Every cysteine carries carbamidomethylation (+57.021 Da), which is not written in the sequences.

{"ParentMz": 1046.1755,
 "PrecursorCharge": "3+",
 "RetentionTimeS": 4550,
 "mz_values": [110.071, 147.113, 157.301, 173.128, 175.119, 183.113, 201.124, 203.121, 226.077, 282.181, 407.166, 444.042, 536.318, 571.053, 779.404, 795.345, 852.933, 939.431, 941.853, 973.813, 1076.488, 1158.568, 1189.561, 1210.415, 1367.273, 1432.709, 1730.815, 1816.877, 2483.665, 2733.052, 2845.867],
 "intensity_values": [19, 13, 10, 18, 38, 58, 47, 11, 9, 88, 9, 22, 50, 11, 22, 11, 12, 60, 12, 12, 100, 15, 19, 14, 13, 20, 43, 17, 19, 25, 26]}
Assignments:
* 175.119 = y(1) +R
* 536.318 = y(4) +TFI
* 779.404 = y(7) +GAD
* 939.431 = y(8) +C
* 1076.488 = y(9) +H
* 1189.561 = y(10) +I
* 201.124 = b(2) +VT
* 183.113 = b(2)-H2O
* 282.181 = b(3)-H2O
* 173.128 = a(2)
* 110.071 = H immonium
Possible identities:
#1 VTVMSTGM(+15.99)GGPSTAIGLEELIHCGADTFIR 45%
#2 VTVM(+15.99)STGMGGPSTAIGLEELIHCGADTFIR 15%
#3 something unlisted 40%
The peaks do not settle the modification site.
Measured neutral mass: 3135.505 Da

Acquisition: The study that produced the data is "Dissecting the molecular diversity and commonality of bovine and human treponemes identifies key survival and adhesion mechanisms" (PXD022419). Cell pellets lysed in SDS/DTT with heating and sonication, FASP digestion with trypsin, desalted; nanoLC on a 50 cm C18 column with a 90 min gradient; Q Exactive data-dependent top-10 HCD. Sample conditions: material: cell pellet. The protease here was trypsin. Which instrument? Q Exactive.